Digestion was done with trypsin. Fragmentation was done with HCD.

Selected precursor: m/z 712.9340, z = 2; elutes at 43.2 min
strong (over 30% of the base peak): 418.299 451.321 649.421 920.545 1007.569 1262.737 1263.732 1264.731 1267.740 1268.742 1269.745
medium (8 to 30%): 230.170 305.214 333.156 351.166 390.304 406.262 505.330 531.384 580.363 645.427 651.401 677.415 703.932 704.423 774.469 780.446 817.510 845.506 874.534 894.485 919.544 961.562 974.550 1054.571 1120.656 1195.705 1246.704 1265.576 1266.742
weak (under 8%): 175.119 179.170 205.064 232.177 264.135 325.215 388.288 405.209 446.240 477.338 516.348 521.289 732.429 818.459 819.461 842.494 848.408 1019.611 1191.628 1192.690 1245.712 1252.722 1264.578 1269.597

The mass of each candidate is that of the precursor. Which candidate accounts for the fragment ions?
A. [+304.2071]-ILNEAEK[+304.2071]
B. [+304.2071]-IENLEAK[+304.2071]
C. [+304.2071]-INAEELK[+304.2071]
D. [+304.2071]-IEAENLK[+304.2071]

[+304.2071]-ILNEAEK[+304.2071], labeled A. b and y ion matches: 12 for A, 6 for B, 5 for C and 4 for D.

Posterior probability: 99%
Assignments:
* 451.321 = y1
* 580.363 = y2
* 651.401 = y3
* 780.446 = y4
* 894.485 = y5
* 1007.569 = y6
* 418.299 = b1
* 531.384 = b2
* 645.427 = b3
* 774.469 = b4
* 845.506 = b5
* 974.550 = b6
* 390.304 = a1
* 817.510 = a5
* 703.932 = precursor-H2O++
* 704.423 = precursor-NH3++
* 305.214 = whole tag